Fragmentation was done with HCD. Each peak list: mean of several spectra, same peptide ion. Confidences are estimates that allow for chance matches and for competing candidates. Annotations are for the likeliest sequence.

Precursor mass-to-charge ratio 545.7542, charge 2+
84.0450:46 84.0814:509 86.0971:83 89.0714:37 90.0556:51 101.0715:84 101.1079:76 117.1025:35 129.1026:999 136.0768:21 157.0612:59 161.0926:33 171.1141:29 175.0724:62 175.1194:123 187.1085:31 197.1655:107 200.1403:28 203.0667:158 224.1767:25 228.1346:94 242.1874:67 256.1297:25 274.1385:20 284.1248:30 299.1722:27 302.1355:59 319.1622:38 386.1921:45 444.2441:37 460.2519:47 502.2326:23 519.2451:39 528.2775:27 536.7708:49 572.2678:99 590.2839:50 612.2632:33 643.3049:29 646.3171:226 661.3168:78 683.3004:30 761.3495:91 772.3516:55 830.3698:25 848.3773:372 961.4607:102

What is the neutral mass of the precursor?
M = (m/z − 1.00728) × 2 = 1089.494 Da.

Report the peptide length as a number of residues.
It has 11 residues.

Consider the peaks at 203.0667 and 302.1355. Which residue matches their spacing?
The gap is 99.0688, which matches valine (V), residue mass 99.0684.

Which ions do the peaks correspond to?
84.05 (imm. Q-NH3); 84.08 (imm. K-NH3); 90.06 (y1); 101.07 (imm. Q); 101.11 (imm. K); 161.09 (y2); 175.07 (a2); 203.07 (b2); 274.14 (a3); 284.12 (b3-H2O); 302.14 (b3); 386.19 (y8-H2O^2); 502.23 (y10^2); 519.25 (y5); 572.27 (b6); 590.28 (y6); 643.30 (y7-H2O); 661.32 (y7); 772.35 (y8-NH3)

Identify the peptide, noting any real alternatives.
1. SDVQAAKDDAA: 99%

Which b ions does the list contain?
b2, b3 and b6.

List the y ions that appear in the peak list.
y1, y2, y5, y6, y7 and y10.

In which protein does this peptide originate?
Major outer membrane lipoprotein Lpp (lpp, P69776), residues 53 to 63.